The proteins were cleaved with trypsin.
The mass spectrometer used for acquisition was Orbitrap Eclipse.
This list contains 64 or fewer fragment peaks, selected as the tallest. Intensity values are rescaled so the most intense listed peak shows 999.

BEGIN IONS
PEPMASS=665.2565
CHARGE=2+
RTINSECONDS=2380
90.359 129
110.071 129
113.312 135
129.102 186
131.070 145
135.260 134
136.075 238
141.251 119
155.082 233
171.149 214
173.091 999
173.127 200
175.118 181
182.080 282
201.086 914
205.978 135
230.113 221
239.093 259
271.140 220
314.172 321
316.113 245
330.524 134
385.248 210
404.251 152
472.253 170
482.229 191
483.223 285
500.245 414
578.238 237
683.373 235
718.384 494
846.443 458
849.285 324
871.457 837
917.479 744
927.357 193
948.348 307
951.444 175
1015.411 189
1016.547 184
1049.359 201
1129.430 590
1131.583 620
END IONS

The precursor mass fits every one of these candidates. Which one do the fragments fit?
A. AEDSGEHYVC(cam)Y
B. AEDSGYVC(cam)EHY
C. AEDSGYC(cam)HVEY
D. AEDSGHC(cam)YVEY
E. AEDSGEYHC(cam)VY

E, sequence AEDSGEYHC(cam)VY. b and y ions that find a matching peak: 5 for A, 5 for B, 5 for C, 5 for D and 7 for E.

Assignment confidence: 0.99
Fragment assignments:
| m/z | ion |
|---|---|
| 110.071 | imm(H) |
| 136.075 | imm(Y) |
| 173.091 | a2 |
| 182.080 | y1 |
| 201.086 | b2 |
| 316.113 | b3 |
| 578.238 | y4 |
| 927.357 | y7 |
| 1049.359 | b9 |
| 1129.430 | y9 |